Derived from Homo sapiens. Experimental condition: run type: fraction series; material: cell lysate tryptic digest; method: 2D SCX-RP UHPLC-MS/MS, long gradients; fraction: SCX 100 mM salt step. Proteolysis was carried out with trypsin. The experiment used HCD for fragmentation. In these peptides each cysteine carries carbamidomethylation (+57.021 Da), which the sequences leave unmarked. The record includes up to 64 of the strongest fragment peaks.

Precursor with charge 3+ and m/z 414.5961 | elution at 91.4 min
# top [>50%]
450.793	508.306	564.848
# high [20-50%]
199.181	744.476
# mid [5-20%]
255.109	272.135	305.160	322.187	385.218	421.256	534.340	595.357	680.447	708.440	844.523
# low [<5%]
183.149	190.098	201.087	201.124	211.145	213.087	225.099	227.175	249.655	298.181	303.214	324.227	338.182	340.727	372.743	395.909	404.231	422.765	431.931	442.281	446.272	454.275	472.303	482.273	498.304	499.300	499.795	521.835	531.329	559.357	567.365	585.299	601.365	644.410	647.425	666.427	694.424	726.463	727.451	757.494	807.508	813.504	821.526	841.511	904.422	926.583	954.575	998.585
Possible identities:
#1 LIN(deam)RPIIVFR - confident, 99%
Molecular formula: C59H100N16O13; Theoretical neutral mass: 1240.7656 Da; Precursor error: +0.7 ppm; Protein's organism: Homo sapiens; Measured neutral mass: 1240.766 Da
Assignments: 322.187 -> y2, 421.256 -> y3, 534.340 -> y4, 647.425 -> y5, 744.476 -> y6, 372.743 -> y6 2+, 450.793 -> y7 2+, 508.306 -> y8 2+, 564.848 -> y9 2+, 227.175 -> b2, 498.304 -> b4, 249.655 -> b4 2+, 595.357 -> b5, 298.181 -> b5 2+, 708.440 -> b6, 821.526 -> b7, 305.160 -> y2-NH3, 404.231 -> y3-NH3, 727.451 -> y6-NH3, 442.281 -> y7-NH3 2+, 998.585 -> y8-NH3, 499.795 -> y8-NH3 2+, 199.181 -> a2, 567.365 -> a5, 680.447 -> a6, 183.149 -> internal-PI-CO, 211.145 -> internal-PI, 272.135 -> internal-N(deam)R, 324.227 -> internal-PII, 385.218 -> internal-IN(deam)R, 482.273 -> internal-IN(deam)RP